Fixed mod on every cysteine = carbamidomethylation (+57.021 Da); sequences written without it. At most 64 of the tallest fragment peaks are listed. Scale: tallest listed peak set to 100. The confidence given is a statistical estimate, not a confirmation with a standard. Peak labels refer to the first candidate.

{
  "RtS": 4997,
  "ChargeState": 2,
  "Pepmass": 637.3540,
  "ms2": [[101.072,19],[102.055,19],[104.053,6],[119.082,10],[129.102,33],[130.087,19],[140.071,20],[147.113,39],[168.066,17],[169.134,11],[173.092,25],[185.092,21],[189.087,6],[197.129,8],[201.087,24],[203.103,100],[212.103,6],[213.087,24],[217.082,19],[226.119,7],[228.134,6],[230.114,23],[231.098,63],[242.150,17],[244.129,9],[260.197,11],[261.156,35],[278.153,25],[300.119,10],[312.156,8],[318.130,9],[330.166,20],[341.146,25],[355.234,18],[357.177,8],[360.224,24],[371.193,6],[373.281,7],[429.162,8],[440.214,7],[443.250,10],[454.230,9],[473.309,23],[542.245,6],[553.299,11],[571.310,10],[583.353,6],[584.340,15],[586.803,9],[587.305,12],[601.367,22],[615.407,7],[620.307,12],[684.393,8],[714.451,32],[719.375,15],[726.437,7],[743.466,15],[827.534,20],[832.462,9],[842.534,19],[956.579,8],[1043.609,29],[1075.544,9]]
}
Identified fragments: 203.103: a2, 231.098: b2, 147.113: y1, 261.156: y2, 129.102: y1-H2O, 714.451: y6, 1043.609: y9, 213.087: b2-H2O, 360.224: y3, 473.309: y4, 601.367: y5, 330.166: int(SEL), 827.534: y7, 102.055: immonium E, 130.087: y1-NH3, 101.072: immonium Q, 217.082: int(ES), 355.234: int(LLQ), 242.150: int(LQ), 584.340: y5-NH3, 443.250: int(SELL), 300.119: b3-H2O, 318.130: b3, 244.129: y2-NH3, 429.162: b4-H2O, 956.579: y8, 312.156: int(SEL-H2O), 189.087: int(ES-CO), 542.245: b5-H2O
Best hit: TESELLQIVNK (99%)
PTMs: none
Elemental formula: C55H96N14O20
Calculated monoisotopic mass: 1272.6925 Da
Matched intensity: 61%
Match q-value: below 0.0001
Stretches of unproven order: T1-E2
Likely co-fragmented peptide: AETQVQELLLK, charge 2, m/z 636.36; its peaks: 201.087: b2, 260.197: y2, 373.281: y3, 615.407: y5, 743.466: y6, 842.534: y7

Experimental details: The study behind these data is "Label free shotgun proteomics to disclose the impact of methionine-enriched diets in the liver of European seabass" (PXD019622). In terms of species, the sample is from Dicentrarchus labrax. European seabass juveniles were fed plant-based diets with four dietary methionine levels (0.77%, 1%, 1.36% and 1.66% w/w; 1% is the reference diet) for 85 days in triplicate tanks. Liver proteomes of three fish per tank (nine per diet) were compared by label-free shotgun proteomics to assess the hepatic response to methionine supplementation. Sample conditions: material: liver; time: 85 days of feeding. Digestion enzyme: trypsin. Recorded on Q Exactive.